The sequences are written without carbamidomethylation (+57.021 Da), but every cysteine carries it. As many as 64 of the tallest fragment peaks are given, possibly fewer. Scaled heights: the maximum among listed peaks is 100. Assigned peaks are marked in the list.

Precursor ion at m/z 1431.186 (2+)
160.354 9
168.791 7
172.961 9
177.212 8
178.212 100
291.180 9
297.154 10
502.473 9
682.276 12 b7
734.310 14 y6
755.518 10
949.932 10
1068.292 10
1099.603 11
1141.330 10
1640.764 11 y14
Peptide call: [Gln->pyro-Glu]-QAADQNADLVVLPEYAVFTVPTMDDR [0.60]; none of these [0.40]

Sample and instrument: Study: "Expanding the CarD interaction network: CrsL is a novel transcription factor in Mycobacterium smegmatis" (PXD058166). The sample analysed here came from Mycolicibacterium smegmatis. The sample: material: cells; genotype: CarD-FLAG; treatment: anhydrotetracycline induction; dose: 1 ng/mL anhydrotetracycline; time: stationary phase (24 h); medium: Middlebrook 7H9 with 0.2% glycerol and 0.05% Tween 80; extract: anti-FLAG immunoprecipitation eluate. Digestion enzyme: trypsin. Instrument: Orbitrap Fusion Lumos; fragmentation: HCD.